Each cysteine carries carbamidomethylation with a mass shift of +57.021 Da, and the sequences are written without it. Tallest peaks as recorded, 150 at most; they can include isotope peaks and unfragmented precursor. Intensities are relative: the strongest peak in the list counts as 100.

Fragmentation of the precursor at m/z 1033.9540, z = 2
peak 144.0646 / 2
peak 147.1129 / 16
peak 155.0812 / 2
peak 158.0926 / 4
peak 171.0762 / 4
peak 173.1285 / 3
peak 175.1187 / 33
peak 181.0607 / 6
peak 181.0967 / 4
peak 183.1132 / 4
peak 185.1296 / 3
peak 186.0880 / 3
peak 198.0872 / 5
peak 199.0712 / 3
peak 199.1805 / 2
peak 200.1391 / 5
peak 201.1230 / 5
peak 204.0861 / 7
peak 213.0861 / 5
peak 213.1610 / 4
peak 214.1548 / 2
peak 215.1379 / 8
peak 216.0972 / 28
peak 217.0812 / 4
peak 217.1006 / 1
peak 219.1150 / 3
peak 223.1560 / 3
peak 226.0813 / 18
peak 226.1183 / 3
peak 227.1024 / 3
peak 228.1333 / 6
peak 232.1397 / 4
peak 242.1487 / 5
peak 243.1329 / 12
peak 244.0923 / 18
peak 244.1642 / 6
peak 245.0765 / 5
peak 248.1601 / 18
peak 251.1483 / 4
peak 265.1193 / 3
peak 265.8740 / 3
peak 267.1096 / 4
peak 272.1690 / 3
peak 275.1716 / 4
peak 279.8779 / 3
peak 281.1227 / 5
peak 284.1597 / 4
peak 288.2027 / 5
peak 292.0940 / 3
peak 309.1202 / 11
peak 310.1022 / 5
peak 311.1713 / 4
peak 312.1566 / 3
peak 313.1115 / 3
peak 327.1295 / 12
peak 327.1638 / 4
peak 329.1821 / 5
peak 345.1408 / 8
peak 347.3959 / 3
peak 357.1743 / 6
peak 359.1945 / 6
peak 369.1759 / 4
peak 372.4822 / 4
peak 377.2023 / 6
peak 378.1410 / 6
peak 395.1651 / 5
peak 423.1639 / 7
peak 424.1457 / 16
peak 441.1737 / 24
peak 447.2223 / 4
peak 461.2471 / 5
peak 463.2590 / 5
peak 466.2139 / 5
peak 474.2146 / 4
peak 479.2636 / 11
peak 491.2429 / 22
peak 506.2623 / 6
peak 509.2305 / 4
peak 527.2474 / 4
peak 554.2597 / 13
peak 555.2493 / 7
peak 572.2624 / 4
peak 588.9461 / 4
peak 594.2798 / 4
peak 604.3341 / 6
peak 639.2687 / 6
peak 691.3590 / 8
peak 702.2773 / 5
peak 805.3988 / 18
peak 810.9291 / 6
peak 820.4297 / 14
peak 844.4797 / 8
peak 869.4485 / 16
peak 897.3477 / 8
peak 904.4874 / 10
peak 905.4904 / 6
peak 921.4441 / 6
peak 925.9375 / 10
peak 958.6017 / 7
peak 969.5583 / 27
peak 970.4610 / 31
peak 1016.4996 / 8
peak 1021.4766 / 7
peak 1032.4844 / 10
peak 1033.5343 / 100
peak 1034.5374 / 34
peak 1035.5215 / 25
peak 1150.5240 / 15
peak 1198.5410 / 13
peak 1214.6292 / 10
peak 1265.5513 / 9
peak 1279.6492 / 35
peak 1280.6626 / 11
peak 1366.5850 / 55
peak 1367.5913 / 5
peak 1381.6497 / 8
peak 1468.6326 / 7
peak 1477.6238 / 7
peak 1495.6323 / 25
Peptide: ENTNIETDETDNSLNETK (99%)
Modifications: none; Formula: C81H131N23O40; Theoretical neutral mass: 2065.8924 Da; Precursor error: +0.5 ppm; Matched intensity: 33%; Protein: UPF0183 protein C16orf70 homolog (A0A5K4FC62); Location: 225-242; Species: Schistosoma mansoni; Observed mass: 2065.893 Da; Stretches of unproven order: E1-N2, N4-I5, T10-D11
Peak labels:
| m/z | ion |
|---|---|
| 1366.5850 | y12 |
| 216.0972 | a2 |
| 1495.6323 | y13 |
| 441.1737 | b4-H2O |
| 491.2429 | y4 |
| 805.3988 | y7 |
| 226.0813 | b2-H2O |
| 244.0923 | b2 |
| 248.1601 | y2 |
| 147.1129 | y1 |
| 1150.5240 | y10 |
| 554.2597 | b5-H2O |
| 327.1295 | b3-H2O |
| 1265.5513 | y11 |
| 345.1408 | b3 |
| 691.3590 | y6 |
| 1021.4766 | y9 |
| 555.2493 | b5-NH3 |
| 1477.6238 | y13-H2O |
| 604.3341 | y5 |
| 357.1743 | internal NIE |
| 377.2023 | y3 |
| 359.1945 | y3-H2O |
| 329.1821 | internal TNI |
| 1367.5913 | y12+i |
| 474.2146 | y4-NH3 |
| 311.1713 | internal TNI-H2O |
| 572.2624 | b5 |
| 217.1006 | a2+i |

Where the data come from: Sample species: Schistosoma mansoni. The digesting enzyme was trypsin.